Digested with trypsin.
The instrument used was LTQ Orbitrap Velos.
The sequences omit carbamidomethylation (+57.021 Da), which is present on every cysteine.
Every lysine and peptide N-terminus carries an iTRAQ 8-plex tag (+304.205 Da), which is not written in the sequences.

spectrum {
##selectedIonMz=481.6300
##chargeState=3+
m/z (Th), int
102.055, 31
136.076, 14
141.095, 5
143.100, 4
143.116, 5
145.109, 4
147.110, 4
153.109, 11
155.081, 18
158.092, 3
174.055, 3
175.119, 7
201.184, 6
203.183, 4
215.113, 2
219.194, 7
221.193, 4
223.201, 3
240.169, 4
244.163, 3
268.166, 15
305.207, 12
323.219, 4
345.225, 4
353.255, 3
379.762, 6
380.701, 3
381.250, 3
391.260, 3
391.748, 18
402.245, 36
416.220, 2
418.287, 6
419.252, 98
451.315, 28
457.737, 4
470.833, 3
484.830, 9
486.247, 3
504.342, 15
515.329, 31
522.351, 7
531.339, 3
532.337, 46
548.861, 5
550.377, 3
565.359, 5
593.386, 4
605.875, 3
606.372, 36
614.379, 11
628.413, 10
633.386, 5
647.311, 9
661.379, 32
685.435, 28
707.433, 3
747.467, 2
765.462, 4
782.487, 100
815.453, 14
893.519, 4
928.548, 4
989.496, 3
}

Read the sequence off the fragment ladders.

The precursor at m/z 481.6300, charge 3+, has a neutral mass of 1441.868 Da.

Beginning at water plus a proton (19.018), read the y ions from the C-terminus:
y1 175.119: +156.101 = R
y3 345.225: +170.106 = a gap that fits A + V, or G + L/I (order open)
y4 402.245: +57.020 = G
y5 515.329: +113.084 = L/I
y6 628.413: +113.084 = L/I
y7 685.435: +57.022 = G
y8 782.487: +97.052 = P
Delta mass, final y ion to intact peptide (MH+): 660.39 = an unassigned stretch

b fragments, read from the N-terminus, starting with one proton (1.007):
b1 419.252: +418.245 = N with the terminal +304.21
b2 532.337: +113.085 = L/I
b3 661.379: +129.042 = E
b5 815.453: +154.074 = a gap that fits G + P (order open)
b6 928.548: +113.095 = L/I

Partial sequence: NLEPGLLG[170.106]R. L stands for leucine or isoleucine, which have the same mass.

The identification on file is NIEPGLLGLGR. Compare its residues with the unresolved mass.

- LG: calculated 170.106, observed 170.106
Its calculated mass is 1441.856 Da, and the precursor gives 1441.868.

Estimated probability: 90%
Assignments:
102.06 → E immonium
155.08 → internal PG
158.09 → y1-17
175.12 → y1
215.11 → y2-17
268.17 → internal PGL
345.23 → y3
381.25 → internal PGLL
391.26 → a1
391.75 → y8^2
402.25 → y4
419.25 → b1
504.34 → a2
515.33 → y5
532.34 → b2
628.41 → y6
633.39 → a3
661.38 → b3
685.44 → y7
765.46 → y8-17
782.49 → y8
815.45 → b5
893.52 → y9-18
928.55 → b6